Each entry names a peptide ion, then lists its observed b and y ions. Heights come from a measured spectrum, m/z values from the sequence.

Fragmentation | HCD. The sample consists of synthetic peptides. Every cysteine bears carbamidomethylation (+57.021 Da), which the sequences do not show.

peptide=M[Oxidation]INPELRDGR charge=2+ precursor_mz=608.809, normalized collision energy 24
175.1190 5 y1
232.1404 100 y2
261.1267 6 b2
308.6799 1 y5(2+)
347.1674 3 y3
375.1697 8 b3
421.7276 6 y7(2+)
478.7491 5 y8(2+)
503.2685 1 y4
616.3525 8 y5
714.3491 1 b6
842.4479 4 y7
870.4502 2 b7
956.4908 2 y8
985.4772 59 b8

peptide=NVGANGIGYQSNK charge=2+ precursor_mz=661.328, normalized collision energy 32
136.0737 3 imm Y
147.1128 5 y1
214.1186 71 b2
261.1557 9 y2
271.1401 32 b3
342.1772 11 b4
348.1878 27 y3
456.2201 1 b5
476.2463 17 y4
513.2416 3 b6
626.3256 2 b7
639.3097 15 y5
696.3311 84 y6
809.4152 15 y7
846.4105 1 b9
866.4366 38 y8
980.4796 33 y9
1051.5167 14 y10
1108.5382 100 y11
1207.6066 1 y12

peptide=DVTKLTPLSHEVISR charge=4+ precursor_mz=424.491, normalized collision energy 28
175.1190 13 y1
215.1026 13 b2
262.1510 7 y2
316.1503 1 b3
329.6921 2 b6(2+)
346.5294 22 y9(3+)
370.7061 14 y6(2+)
375.2350 11 y3
380.2120 1 y10(3+)
414.2221 25 y7(2+)
460.6050 5 y12(3+)
470.7642 20 y8(2+)
474.3035 14 y4
478.2766 1 b9(2+)
494.2876 19 y13(3+)
519.2905 100 y9(2+)
557.3293 9 b5
569.8144 19 y10(2+)
603.3461 17 y5
626.3564 13 y11(2+)
658.3770 5 b6
717.4036 8 b13(2+)
740.4050 8 y6
827.4370 17 y7
940.5211 4 y8
1037.5739 3 y9

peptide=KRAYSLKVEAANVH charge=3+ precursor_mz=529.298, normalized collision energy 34
156.0768 100 y1
255.1452 17 y2
285.2033 3 b2
303.6715 1 b5(2+)
356.2405 2 b3
360.2136 2 b6(2+)
369.1881 8 y3
370.1903 2 y7(2+)
424.2610 29 b7(2+)
434.2378 7 y8(2+)
440.2252 15 y4
473.7953 36 b8(2+)
511.2623 23 y5
519.3038 5 b4
538.3166 12 b9(2+)
573.8351 6 b10(2+)
606.3358 10 b5
609.3537 5 b11(2+)
640.3049 31 y6
666.3751 13 b12(2+)
715.9094 7 b13(2+)
719.4199 47 b6
739.3734 21 y7
847.5148 19 b7
867.4683 2 y8
946.5833 2 b8
1075.6259 1 b9
1217.7001 1 b11